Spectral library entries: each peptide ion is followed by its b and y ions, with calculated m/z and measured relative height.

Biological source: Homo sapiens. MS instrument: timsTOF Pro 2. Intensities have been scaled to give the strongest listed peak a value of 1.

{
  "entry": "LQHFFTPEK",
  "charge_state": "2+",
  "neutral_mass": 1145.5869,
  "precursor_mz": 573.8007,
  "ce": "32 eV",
  "mzs": [373.208,379.209,474.256,526.277,621.324,673.346,768.393,774.393,871.446,905.452,1033.510],
  "intensities": [0.49,0.73,0.46,0.93,0.94,0.45,0.40,1.00,0.43,0.76,0.58],
  "assignment": ["y3","b3","y4","b4","y5","b5","y6","b6","b7","y7","y8"]
}

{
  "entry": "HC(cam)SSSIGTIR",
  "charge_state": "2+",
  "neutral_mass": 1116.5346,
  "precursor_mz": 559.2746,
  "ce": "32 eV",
  "mzs": [446.272,472.161,559.193,559.356,646.388,672.277,733.420,820.452,830.346,980.483],
  "intensities": [0.56,0.96,0.45,0.38,0.56,0.57,0.61,0.55,1.00,0.67],
  "assignment": ["y4","b4","b5","y5","y6","b6","y7","y8","b8","y9"]
}

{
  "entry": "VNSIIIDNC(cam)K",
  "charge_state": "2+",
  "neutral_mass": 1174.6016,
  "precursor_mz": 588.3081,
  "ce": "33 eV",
  "mzs": [301.151,414.235,536.213,649.297,762.381,962.498,1076.541],
  "intensities": [0.86,0.62,0.84,0.79,0.46,1.00,0.57],
  "assignment": ["b3","b4","y4","y5","y6","y8","y9"]
}

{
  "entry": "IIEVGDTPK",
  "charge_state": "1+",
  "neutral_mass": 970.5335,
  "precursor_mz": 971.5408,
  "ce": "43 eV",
  "mzs": [345.213,356.218,512.308,517.262,616.330,728.383,745.373],
  "intensities": [1.00,0.62,0.14,0.38,0.39,0.51,0.60],
  "assignment": ["y3","b3","b5","y5","y6","b7","y7"]
}

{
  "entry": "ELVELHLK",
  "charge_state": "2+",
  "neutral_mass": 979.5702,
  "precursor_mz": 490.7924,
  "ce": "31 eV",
  "mzs": [260.197,342.202,397.256,471.245,510.340,639.382,738.451,851.535],
  "intensities": [0.30,0.43,0.64,0.33,1.00,0.66,0.97,0.20],
  "assignment": ["y2","b3","y3","b4","y4","y5","y6","y7"]
}

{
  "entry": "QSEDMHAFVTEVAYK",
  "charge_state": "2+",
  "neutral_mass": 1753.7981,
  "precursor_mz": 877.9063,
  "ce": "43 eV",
  "mzs": [310.176,381.213,460.167,480.282,609.324,710.372,728.267,809.440,956.509,1027.546,1164.605,1275.531],
  "intensities": [0.93,0.89,0.65,0.87,0.85,0.57,0.79,0.44,1.00,0.66,0.85,0.56],
  "assignment": ["y2","y3","b4","y4","y5","y6","b6","y7","y8","y9","y10","b11"]
}

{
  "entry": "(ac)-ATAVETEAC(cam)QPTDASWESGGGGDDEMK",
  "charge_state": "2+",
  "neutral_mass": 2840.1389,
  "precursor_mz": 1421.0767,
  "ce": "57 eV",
  "mzs": [385.208,615.298,637.250,744.341,751.293,808.314,815.378,865.336,952.368,1081.410,1103.467,1574.664],
  "intensities": [1.00,0.41,0.64,0.67,0.64,0.60,0.66,0.52,0.61,0.27,0.96,0.93],
  "assignment": ["b4","b6","y5","b7","y7","y8","b8","y9","y10","y11","b10","b15"]
}